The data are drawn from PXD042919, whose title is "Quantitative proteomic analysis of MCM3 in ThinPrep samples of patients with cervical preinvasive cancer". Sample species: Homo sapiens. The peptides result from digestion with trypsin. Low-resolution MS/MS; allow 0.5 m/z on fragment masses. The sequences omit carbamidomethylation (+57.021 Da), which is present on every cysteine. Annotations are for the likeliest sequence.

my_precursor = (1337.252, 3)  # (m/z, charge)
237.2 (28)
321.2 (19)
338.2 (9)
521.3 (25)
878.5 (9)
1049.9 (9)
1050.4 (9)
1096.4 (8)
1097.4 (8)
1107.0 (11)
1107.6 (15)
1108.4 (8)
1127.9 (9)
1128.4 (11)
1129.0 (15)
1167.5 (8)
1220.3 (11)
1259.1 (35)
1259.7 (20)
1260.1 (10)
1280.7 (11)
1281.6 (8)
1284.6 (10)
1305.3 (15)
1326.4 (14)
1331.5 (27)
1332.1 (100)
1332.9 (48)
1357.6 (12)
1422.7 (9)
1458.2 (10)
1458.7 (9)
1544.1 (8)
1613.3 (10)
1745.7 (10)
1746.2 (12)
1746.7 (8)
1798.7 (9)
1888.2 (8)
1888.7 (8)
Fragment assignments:
* 321.2 = y3
* 521.3 = y5
* 878.5 = y8
* 1167.5 = y10
* 1280.7 = y11
* 1049.9 = y18 2+
* 1107.0 = y19 2+
* 1458.2 = y25 2+
* 1544.1 = y27 2+
* 237.2 = b2
* 338.2 = b3
* 1096.4 = b9
* 1127.9 = b19 2+
* 1220.3 = b21 2+
* 1745.7 = b29 2+
* 1888.7 = b32 2+
* 1259.7 = b32 3+
* 1331.5 = precursor-H2O 3+
* 1281.6 = y11 iso1
Candidates:
  VHTECCHGDLLECADDRADLAKYICENQDSISSK (90%)
Mods: only the fixed ones; Backbone bonds with an ion: 14 of 33; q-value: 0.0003; From protein: Albumin (ALB, P02768); Protein's organism: Homo sapiens; Precursor neutral mass: 4008.734 Da; Residues whose order the peaks leave open: V1-H2, E4-H7, G8-D9, L10-D15, R17-D19, L20-A21, K22-Y23, C25-E26, N27-D29, S30-I31, S33-K34